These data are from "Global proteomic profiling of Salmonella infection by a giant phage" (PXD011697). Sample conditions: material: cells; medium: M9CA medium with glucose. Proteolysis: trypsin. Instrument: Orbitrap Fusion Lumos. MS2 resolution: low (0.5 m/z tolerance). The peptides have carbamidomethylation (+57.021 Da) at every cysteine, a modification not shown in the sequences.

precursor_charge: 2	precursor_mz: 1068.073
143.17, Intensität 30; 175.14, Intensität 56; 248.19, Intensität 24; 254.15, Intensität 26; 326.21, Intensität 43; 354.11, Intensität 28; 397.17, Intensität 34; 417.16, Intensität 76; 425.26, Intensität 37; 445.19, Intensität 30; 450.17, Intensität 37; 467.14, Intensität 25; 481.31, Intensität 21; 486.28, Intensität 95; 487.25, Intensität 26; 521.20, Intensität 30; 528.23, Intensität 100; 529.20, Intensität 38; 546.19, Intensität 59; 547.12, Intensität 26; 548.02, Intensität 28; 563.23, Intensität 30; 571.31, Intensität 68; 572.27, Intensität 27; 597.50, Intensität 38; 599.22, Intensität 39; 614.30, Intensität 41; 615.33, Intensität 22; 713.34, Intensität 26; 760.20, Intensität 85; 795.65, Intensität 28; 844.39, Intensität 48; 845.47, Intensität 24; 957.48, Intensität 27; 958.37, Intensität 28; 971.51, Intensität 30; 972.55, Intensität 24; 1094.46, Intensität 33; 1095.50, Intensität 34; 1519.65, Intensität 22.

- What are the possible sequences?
  1) [-17.0265]-QYGITAPIDVHLMVKPVDR (confident)

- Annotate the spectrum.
  528.23 = b5-H2O, 486.28 = y4, 760.20 = y13²⁺, 417.16 = a4, 546.19 = b5, 175.14 = y1, 844.39 = y7, 614.30 = y5, 599.22 = b6-H2O, 529.20 = b5-H2O isotope, 597.50 = y10²⁺, 1094.46 = y9, 445.19 = b4, 795.65 = y14²⁺, 548.02 = y9²⁺, 957.48 = y8, 487.25 = y4 isotope, 547.12 = b5 isotope, 713.34 = y6, 845.47 = y7 isotope, 615.33 = y5 isotope

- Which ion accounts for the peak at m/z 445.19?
  The peak at m/z 445.19 is assigned to b4, which represents the first 4 residues (QYGI), charge 1+.

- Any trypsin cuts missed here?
  Zero.

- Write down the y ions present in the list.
  y1, y4, y5, y6, y7, y8, y9, y10, y13 and y14.